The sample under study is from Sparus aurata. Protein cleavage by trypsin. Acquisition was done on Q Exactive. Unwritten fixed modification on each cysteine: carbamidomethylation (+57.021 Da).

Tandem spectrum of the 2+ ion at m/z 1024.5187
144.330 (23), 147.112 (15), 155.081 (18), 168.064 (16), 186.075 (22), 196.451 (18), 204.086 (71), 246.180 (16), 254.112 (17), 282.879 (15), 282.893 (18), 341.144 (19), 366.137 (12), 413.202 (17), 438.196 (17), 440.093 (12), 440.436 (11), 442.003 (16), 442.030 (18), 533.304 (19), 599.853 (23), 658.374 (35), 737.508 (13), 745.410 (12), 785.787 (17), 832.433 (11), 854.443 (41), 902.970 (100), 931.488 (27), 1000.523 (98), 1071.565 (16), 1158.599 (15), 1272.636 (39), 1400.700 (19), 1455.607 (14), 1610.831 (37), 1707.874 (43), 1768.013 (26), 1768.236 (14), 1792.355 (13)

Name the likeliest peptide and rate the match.
DAGPPPLQNSAPASSPSVEVK (confidence 99%)

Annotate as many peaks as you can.
y1 at 147.112, y2 at 246.180, y6 at 658.374, y7 at 745.410, y8 at 832.433, y10 at 1000.523, y11 at 1071.565, y12 at 1158.599, y13 at 1272.636, y14 at 1400.700, y16 at 1610.831, y17 at 1707.874, y17^2+ at 854.443, y18^2+ at 902.970, y19^2+ at 931.488, b4 at 341.144, b5 at 438.196, int(GP) at 155.081, int(PSVE) at 413.202, int(PPPLQ) at 533.304